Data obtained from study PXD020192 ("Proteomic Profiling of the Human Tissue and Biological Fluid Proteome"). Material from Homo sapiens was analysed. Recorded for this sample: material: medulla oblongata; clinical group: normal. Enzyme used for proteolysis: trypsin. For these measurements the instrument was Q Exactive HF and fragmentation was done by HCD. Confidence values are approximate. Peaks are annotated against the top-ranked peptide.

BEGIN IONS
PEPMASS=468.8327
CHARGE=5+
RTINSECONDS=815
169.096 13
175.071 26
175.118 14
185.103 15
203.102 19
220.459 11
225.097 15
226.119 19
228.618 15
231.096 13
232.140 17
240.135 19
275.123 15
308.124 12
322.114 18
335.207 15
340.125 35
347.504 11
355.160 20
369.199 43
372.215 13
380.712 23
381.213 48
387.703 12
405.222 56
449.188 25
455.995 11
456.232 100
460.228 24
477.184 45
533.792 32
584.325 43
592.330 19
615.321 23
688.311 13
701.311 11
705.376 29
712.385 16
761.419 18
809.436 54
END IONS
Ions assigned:
y1 +R	175.118
y2 +G	232.140
y3 +H	369.199
y3++	185.103
y4 +S	456.232
y4++	228.618
y5 +K	584.325
y6 +Q	712.385
y7 +P	809.436
y7++	405.222
y10++ +GSL	533.792
y11++ +Y	615.321
b3 +DSH	340.125
b4 +H	477.184
b3-H2O	322.114
a2	175.071
a4	449.188
int(PA)	169.096
int(SH)	225.097
int(PQ)	226.119
int(HH)	275.123
int(YGS)	308.124
Peptide call: DSHHPAR(+0.98)TAHYGSLPQKSHGR (confidence 65%); DSHHPARTAHYGSLPQKSHGR at M+1 (confidence 20%)
Either deamidation, or the instrument picked a heavier isotope.
Protein match: Myelin basic protein (MBP, P02686)
Location: 193-213
Measured neutral mass: 2339.127 Da